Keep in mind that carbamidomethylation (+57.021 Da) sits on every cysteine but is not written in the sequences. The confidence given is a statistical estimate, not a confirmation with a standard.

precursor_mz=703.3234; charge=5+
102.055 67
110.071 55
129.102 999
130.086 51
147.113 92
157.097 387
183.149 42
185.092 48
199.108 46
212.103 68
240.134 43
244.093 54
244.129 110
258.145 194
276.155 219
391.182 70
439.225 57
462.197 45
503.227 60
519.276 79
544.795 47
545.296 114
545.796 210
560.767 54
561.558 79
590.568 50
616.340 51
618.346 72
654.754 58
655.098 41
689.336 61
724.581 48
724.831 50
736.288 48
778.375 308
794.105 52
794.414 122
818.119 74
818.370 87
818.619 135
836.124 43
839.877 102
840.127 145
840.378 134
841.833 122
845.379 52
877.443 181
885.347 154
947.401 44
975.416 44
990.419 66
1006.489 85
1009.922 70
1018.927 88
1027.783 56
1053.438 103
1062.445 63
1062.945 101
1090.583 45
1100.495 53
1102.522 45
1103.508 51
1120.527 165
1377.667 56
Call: GVSPNYPRPCQPCHCDPIGSLNEVCVKDEK - 90%
Modified residues: only the fixed ones; Elemental formula: C146H230N44O49S4; Calculated monoisotopic mass: 3511.5741 Da; Mass error: +1.8 ppm; Share of listed intensity explained: 56%; Protein: Laminin subunit alpha-2 (LAMA2, P24043)
Peaks accounted for:
102.055 67 immonium E
110.071 55 immonium H
129.102 999 a2
130.086 51 y1-17
147.113 92 y1
157.097 387 b2
183.149 42 ?
185.092 48 int. SP
199.108 46 ?
212.103 68 int. PN
240.134 43 ?
244.093 54 int. NE
244.129 110 b3
258.145 194 y2-18
276.155 219 y2
391.182 70 y3
439.225 57 y7^2
462.197 45 int. SPNY
503.227 60 int. CVKD
519.276 79 y4
544.795 47 ?
545.296 114 ?
545.796 210 ?
560.767 54 y9^2
561.558 79 ?
590.568 50 ?
616.340 51 ?
618.346 72 y5
654.754 58 ?
655.098 41 ?
689.336 61 y12^2
724.581 48 ?
724.831 50 ?
736.288 48 ?
778.375 308 y6
794.105 52 ?
794.414 122 ?
818.119 74 ?
818.370 87 ?
818.619 135 ?
836.124 43 ?
839.877 102 ?
840.127 145 ?
840.378 134 ?
841.833 122 ?
845.379 52 ?
877.443 181 y7
885.347 154 ?
947.401 44 ?
975.416 44 ?
990.419 66 ?
1006.489 85 y8
1009.922 70 ?
1018.927 88 ?
1027.783 56 ?
1053.438 103 ?
1062.445 63 ?
1062.945 101 ?
1090.583 45 ?
1100.495 53 ?
1102.522 45 y9-18
1103.508 51 y9-17
1120.527 165 y9
1377.667 56 y12

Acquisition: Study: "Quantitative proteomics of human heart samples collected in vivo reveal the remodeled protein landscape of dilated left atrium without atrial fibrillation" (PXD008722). Sample origin: Homo sapiens. The proteins were cleaved with trypsin. Instrument and fragmentation method: Q Exactive, HCD.